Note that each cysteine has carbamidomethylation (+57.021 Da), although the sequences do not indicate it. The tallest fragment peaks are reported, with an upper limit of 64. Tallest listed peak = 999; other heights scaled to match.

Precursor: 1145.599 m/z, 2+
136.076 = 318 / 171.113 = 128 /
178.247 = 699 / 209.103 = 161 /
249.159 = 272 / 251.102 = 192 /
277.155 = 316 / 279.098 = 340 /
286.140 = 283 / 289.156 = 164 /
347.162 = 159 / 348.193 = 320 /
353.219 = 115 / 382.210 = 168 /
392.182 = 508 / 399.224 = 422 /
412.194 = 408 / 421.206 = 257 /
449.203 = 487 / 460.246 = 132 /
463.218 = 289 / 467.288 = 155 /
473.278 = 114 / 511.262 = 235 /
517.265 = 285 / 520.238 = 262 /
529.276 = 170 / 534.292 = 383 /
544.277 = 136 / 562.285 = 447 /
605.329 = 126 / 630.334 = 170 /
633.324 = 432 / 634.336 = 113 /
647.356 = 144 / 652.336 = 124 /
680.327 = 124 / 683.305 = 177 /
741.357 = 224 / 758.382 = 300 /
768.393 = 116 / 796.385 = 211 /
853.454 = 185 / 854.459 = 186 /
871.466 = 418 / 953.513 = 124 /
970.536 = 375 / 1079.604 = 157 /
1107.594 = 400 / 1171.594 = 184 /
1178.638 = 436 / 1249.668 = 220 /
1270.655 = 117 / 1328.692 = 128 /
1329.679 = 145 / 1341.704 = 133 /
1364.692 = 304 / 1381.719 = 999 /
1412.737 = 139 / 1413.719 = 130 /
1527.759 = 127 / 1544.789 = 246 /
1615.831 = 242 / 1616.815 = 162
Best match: LGIDYIAYPLGNFTQIVHAAN
Confidence in the match: 0.99
Could also be: nothing close
Monoisotopic mass: 2289.1794 Da | Cleavages seen: 10 of 20 | Neutral mass: 2289.183 Da | Cleavage: one end was not made by the enzyme | Stretches of unproven order: L1-G2, I3-D4, P9-L10, G11-F13, T14-I16, H18-N21
Annotation:
Imm-Y: 136.08
b2: 171.11
GID internal: 286.14
YIA internal: 348.19
PLGN internal: 382.21
IDY internal: 392.18
b4: 399.22
y4: 412.19
GIDY internal: 449.20
DYIA internal: 463.22
y5: 511.26
PLGNF internal: 529.28
a5: 534.29
b5-H2O: 544.28
b5: 562.29
y8: 853.45
y8 isotope: 854.46
y11: 1171.59
y13-NH3: 1364.69
y13: 1381.72
y14-NH3: 1527.76
y14: 1544.79
y15: 1615.83

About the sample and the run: The sample was obtained from Moorella thermoacetica ATCC 39073. Protease: trypsin. Spectra were recorded on Orbitrap Fusion Lumos using HCD fragmentation.